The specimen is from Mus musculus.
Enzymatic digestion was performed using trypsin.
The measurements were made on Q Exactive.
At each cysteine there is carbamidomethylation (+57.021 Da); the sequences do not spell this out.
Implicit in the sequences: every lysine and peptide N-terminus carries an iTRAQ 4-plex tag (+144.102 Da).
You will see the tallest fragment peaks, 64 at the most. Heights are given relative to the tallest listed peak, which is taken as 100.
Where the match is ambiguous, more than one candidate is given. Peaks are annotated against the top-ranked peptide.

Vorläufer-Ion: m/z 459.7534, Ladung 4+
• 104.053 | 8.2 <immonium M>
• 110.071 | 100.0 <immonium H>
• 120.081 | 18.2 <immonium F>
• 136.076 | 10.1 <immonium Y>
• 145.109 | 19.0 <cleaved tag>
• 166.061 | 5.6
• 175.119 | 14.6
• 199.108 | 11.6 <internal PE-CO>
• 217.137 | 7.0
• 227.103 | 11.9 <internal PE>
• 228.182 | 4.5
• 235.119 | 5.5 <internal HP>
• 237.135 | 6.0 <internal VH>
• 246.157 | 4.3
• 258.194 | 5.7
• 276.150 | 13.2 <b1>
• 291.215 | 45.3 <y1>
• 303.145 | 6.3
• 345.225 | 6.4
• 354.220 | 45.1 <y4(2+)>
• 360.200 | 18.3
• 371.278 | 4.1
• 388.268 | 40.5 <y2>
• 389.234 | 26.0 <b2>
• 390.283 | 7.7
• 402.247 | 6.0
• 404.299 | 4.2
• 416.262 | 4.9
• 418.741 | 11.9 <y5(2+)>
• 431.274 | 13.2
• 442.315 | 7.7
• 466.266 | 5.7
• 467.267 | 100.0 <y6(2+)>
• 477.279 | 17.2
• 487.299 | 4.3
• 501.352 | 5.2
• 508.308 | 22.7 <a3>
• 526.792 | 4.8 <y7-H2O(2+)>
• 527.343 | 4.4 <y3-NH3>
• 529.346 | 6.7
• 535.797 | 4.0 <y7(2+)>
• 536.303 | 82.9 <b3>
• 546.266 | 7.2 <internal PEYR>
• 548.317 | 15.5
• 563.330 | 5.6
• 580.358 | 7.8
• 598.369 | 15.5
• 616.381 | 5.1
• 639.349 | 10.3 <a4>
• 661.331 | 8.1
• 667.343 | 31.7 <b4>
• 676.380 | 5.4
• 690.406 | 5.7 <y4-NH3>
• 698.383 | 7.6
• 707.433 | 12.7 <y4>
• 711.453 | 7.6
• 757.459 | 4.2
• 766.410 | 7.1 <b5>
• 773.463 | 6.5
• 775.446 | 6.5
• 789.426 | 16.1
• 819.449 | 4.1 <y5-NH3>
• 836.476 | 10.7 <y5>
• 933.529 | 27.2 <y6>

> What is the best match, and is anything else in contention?
MLFMVHPEYRPK (99%)

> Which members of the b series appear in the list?
b1, b2, b3, b4 and b5.

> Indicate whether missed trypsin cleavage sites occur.
No, none.

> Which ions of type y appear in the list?
y1, y2, y4, y5, y6 and y7.